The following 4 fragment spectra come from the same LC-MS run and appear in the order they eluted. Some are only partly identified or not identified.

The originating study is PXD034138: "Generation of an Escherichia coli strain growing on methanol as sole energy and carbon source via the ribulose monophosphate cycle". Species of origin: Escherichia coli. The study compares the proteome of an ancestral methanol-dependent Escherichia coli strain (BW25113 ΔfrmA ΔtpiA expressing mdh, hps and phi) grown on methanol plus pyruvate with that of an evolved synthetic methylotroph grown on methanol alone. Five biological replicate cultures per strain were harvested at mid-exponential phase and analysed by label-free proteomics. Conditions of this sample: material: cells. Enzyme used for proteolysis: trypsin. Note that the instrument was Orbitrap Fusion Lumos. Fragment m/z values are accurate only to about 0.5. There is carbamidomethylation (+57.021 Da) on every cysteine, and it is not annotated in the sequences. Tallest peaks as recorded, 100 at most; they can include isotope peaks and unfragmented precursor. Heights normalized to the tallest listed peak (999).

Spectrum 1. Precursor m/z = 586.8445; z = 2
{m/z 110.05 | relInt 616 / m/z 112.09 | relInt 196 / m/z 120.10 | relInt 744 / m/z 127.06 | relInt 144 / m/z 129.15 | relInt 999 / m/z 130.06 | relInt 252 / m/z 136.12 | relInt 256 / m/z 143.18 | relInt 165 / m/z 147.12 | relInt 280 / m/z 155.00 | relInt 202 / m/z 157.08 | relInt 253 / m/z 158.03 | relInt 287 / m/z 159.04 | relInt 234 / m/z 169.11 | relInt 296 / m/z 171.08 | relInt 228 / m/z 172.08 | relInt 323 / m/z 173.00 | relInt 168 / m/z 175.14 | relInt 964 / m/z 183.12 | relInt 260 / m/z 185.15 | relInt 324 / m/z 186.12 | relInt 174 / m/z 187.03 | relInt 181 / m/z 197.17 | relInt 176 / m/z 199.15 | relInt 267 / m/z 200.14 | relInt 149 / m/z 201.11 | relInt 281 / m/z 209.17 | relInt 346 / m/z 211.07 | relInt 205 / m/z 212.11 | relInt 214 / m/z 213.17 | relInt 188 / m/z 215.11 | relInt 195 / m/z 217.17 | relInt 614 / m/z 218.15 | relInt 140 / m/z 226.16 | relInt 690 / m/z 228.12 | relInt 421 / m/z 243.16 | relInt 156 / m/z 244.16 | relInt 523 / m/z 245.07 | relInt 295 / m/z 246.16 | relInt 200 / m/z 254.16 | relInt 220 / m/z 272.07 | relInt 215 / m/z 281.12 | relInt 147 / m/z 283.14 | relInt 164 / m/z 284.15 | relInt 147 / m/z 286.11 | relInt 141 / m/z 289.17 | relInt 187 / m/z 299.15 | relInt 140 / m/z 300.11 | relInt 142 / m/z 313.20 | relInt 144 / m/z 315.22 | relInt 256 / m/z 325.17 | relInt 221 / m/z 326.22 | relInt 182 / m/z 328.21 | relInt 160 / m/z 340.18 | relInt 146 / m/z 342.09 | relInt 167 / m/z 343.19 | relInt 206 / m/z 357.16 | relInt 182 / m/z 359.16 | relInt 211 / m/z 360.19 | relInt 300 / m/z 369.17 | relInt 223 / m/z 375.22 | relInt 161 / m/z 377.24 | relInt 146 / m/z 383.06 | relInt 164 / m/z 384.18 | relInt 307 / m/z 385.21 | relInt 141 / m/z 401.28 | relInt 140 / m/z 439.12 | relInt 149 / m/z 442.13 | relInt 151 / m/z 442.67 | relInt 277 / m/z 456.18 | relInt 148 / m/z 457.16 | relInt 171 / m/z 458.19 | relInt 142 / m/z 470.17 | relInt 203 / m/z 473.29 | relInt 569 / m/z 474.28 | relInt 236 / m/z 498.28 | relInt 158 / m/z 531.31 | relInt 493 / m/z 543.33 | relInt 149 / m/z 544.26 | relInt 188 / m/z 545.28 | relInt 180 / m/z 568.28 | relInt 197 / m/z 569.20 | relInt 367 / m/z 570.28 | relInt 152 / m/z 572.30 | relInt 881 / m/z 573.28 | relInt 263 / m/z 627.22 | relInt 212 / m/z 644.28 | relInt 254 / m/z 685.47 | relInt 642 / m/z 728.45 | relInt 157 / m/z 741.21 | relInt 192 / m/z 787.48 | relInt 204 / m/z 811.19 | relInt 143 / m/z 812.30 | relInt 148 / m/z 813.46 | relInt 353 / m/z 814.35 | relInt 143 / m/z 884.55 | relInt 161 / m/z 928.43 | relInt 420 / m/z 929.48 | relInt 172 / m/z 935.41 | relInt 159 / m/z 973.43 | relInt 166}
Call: MLDKIVIANR (99%)
Mods: none
Molecular formula: C51H93N15O14S
Precursor mass error: -0.2 ppm
Backbone bonds with an ion: 6 of 9
Fragment assignments: y1-H2O 157.08, y1-NH3 158.03, y1 175.14, a2 217.17, b2 245.07, y2-NH3 272.07, y2 289.17, b3-H2O 342.09, y3-NH3 or y6²⁺ 343.19, y3 or b3 360.19, b4-H2O 470.17, y4 473.29, y4 M+1 474.28, y5 572.30, y5 M+1 573.28, y6 685.47, y7 or b7 813.46, b8 884.55, y8 928.43, y8 M+1 929.48

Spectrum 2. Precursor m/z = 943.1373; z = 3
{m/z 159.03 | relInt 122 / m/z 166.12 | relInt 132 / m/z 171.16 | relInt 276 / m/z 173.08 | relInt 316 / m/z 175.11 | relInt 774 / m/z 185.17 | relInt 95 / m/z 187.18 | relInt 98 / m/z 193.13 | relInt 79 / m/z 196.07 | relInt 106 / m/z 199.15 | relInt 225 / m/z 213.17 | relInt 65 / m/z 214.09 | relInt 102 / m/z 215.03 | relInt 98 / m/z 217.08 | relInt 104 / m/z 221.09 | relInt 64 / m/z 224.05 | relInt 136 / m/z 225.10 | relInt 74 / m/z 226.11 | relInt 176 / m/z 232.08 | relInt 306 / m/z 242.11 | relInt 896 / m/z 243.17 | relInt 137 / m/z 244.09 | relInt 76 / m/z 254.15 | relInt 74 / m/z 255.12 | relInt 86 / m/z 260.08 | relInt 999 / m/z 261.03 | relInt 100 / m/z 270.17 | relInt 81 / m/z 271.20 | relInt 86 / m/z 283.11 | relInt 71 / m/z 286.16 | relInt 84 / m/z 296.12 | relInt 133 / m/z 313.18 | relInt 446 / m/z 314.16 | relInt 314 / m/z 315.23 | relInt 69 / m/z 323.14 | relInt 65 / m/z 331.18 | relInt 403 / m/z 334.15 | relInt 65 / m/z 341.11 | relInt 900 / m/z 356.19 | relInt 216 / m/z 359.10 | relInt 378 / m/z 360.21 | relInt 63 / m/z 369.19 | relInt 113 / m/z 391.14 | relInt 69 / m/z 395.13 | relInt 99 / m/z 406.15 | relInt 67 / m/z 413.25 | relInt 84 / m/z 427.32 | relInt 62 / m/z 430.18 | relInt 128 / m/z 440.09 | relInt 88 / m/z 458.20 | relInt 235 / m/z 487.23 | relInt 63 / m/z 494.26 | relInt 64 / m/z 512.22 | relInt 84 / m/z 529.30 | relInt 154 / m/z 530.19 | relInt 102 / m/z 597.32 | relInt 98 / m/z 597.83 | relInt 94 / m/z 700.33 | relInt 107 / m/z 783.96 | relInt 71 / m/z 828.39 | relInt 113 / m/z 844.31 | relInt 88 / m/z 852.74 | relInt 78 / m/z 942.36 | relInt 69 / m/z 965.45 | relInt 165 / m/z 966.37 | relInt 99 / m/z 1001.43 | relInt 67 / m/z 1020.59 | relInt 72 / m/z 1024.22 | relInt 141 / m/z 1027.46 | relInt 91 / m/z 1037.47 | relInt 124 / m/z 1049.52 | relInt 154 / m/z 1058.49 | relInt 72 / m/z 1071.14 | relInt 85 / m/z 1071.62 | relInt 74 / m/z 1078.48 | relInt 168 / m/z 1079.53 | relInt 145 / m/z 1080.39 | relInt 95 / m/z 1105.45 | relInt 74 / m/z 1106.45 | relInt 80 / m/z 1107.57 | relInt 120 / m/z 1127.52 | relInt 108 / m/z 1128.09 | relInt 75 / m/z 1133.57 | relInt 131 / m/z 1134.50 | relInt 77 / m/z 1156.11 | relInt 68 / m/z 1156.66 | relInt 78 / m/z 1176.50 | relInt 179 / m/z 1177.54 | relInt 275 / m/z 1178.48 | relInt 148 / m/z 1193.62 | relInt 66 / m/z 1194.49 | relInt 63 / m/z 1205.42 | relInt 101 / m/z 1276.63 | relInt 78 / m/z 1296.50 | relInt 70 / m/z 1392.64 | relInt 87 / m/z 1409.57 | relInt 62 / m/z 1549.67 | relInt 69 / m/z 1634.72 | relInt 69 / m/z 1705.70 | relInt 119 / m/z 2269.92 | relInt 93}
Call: DGSVVVLGYTDRIGSDAYNQGLSERR (90%)
Mods: none
Molecular formula: C119H191N37O43
Precursor mass error: +0.1 ppm
Backbone bonds with an ion: 9 of 25
Fragment assignments: y2²⁺ 166.12, b2 173.08, y1 175.11, a3 232.08, b3-H2O 242.11, b3 260.08, y2-H2O 313.18, y2 331.18, b4-H2O 341.11, b4 359.10, b4 M+1 360.21, a5 430.18, b5 458.20, y4-H2O or a6 529.30, y10²⁺ 597.32, y6-NH3 700.33, y7-NH3 828.39, b17-H2O²⁺ 844.31, a11 1078.48, y9-NH3 1105.45, b11 1106.45, y20-NH3²⁺ or y20-H2O²⁺ 1127.52, y10 1193.62, y10 M+1 1194.49, b16 1634.72, b17 1705.70

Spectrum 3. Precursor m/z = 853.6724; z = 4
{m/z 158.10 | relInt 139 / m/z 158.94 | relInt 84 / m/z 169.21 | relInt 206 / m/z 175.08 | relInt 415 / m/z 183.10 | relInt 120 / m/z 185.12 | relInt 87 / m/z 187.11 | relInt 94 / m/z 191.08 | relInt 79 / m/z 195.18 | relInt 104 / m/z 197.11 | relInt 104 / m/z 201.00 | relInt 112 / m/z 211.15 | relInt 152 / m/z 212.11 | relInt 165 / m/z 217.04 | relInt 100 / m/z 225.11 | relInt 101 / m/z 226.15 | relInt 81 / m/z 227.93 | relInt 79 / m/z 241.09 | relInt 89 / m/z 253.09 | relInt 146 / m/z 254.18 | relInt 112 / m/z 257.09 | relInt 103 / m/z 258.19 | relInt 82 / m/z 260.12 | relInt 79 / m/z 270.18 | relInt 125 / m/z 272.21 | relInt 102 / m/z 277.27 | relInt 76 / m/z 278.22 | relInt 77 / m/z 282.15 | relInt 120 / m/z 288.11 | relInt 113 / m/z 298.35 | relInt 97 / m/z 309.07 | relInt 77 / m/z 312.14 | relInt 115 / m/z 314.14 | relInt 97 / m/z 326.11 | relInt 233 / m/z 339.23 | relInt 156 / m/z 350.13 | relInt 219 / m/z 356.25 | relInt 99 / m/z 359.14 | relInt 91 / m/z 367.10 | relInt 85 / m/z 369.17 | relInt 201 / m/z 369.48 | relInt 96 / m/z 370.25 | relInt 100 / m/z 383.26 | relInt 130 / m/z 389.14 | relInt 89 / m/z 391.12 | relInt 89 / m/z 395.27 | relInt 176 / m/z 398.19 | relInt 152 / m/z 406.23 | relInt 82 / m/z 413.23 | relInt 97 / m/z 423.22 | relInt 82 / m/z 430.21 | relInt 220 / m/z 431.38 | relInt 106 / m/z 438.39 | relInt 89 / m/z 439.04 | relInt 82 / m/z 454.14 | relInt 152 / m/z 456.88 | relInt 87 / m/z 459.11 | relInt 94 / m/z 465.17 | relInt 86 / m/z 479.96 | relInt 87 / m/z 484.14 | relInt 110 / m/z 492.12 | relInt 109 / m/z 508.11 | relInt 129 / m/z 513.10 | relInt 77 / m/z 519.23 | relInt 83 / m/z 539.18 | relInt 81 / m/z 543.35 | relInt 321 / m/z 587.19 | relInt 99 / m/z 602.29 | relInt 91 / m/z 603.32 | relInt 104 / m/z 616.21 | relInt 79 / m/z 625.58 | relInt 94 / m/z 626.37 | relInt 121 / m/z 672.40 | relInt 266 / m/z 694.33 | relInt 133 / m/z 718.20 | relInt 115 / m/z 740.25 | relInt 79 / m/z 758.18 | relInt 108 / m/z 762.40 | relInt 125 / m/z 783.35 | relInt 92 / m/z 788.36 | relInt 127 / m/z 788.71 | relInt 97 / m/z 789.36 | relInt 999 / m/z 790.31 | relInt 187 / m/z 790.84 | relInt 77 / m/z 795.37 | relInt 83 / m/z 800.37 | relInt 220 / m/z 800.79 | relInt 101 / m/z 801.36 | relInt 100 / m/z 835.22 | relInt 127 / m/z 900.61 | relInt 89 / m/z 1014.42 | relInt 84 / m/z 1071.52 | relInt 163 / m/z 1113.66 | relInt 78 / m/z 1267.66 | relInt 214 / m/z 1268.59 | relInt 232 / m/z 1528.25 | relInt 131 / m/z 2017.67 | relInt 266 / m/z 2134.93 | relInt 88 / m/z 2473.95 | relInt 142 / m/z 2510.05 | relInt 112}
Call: M[Oxidation]AMHGVDTPIDYLNSHGTSTPVGDVKELAAIR (50%); else MAM[Oxidation]HGVDTPIDYLNSHGTSTPVGDVKELAAIR (50%)
Positional isomers that this scan does not fully resolve.
Fragment assignments (best match): y1-NH3 158.10, y1 175.08, a2 191.08, b2-H2O 201.00, y2-H2O 270.18, y5²⁺ 272.21, y2 288.11, b3 350.13, y3 359.14, y4-NH3 413.23, y4 430.21, a4 459.11, y5 543.35, y6 672.40, b7-H2O 740.25, b7 758.18, y7-NH3 783.35, y7 800.37, y10 1071.52, y12 1267.66

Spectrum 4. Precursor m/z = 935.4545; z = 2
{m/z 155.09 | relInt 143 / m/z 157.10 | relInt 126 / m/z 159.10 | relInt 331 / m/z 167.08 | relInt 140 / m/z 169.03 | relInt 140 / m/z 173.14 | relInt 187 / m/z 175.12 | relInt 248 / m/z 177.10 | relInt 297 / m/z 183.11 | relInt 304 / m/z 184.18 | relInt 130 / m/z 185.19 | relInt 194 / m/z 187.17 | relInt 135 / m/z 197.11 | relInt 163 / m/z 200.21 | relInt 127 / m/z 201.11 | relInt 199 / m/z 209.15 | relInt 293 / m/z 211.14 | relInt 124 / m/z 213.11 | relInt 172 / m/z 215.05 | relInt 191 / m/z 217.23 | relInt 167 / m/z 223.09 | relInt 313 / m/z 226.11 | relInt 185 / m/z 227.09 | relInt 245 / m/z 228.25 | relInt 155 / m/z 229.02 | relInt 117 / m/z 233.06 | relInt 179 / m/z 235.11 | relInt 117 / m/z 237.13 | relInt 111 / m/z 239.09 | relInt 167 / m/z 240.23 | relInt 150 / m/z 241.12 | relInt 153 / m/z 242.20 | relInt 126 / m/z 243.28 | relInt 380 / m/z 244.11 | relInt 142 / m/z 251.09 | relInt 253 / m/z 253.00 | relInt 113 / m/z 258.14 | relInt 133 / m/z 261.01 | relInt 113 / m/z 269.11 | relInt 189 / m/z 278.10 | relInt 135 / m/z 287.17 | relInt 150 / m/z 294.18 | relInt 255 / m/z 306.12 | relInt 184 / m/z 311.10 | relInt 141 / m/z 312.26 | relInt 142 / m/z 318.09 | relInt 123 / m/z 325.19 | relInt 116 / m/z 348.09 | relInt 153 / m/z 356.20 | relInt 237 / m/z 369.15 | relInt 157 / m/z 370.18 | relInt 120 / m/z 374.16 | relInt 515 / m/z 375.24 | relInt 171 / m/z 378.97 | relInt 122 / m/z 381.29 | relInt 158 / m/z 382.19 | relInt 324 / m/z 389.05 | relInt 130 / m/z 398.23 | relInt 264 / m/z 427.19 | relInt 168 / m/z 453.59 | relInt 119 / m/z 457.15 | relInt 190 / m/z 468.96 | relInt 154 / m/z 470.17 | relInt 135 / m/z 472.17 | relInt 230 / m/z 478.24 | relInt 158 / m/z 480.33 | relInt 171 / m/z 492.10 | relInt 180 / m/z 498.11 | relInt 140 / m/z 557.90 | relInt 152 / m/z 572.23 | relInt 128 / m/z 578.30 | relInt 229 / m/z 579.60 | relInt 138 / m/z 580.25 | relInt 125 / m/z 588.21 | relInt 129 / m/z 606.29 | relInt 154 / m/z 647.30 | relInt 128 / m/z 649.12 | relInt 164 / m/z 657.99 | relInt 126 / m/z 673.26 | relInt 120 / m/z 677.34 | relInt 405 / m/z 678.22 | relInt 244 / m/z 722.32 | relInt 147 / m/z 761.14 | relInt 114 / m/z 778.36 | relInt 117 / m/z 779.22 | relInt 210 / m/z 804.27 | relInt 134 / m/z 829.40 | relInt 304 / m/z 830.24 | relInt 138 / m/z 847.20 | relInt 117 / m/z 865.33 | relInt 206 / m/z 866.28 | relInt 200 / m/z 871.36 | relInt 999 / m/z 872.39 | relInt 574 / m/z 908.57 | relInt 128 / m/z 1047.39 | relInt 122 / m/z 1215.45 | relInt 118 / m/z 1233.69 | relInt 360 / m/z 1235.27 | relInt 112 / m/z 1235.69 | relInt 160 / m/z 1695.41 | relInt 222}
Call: SYFAHATSPLTGFLEASA (99%)
Mods: none
Molecular formula: C86H124N20O27
Precursor mass error: -0.0 ppm
Backbone bonds with an ion: 9 of 17
Fragment assignments: y2-H2O 159.10, y2 177.10, a2 223.09, b2-H2O 233.06, b2 251.09, b3 398.23, a5 578.30, b5-H2O 588.21, b5 606.29, b6 677.34, b7 778.36, b8 865.33, y9 908.57, b12 1233.69